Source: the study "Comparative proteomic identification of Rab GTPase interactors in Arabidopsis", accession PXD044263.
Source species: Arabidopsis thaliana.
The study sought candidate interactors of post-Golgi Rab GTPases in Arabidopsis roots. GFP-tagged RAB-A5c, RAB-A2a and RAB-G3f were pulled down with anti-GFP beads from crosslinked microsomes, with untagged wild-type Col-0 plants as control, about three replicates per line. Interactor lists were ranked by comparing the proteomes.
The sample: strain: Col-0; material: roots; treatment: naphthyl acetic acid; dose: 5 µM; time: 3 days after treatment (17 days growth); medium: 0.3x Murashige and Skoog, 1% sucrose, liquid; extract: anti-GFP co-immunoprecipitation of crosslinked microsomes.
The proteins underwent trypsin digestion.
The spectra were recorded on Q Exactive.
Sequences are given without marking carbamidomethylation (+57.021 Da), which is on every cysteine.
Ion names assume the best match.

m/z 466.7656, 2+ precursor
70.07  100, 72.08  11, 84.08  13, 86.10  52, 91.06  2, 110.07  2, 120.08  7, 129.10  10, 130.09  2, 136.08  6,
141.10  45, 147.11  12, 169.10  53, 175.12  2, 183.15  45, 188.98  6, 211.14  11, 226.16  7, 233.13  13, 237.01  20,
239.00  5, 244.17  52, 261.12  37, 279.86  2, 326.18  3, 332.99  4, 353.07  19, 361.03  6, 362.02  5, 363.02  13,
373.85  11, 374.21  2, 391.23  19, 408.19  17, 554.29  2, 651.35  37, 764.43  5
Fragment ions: 147.11 y1 +K, 244.17 y2 +P, 391.23 y3 +F, 554.29 y4 +Y, 651.35 y5 +P, 326.18 y5²⁺, 169.10 b2 +AP, 129.10 y1-H2O, 130.09 y1-NH3, 226.16 y2-H2O, 374.21 y3-NH3, 141.10 a2, 183.15 internal PL-CO, 211.14 internal PL, 233.13 internal PY-CO, 261.12 internal PY, 408.19 internal PYF, 70.07 immonium P, 84.08 immonium K-NH3, 86.10 immonium L/I, 120.08 immonium F, 136.08 immonium Y
Rank 1: APLPYFPK [0.99]
Elemental formula: C48H69N9O10
Theoretical neutral mass: 931.5167 Da
Intensity explained: 83%
Cleavages seen: 6 of 7
Precursor neutral mass: 931.517 Da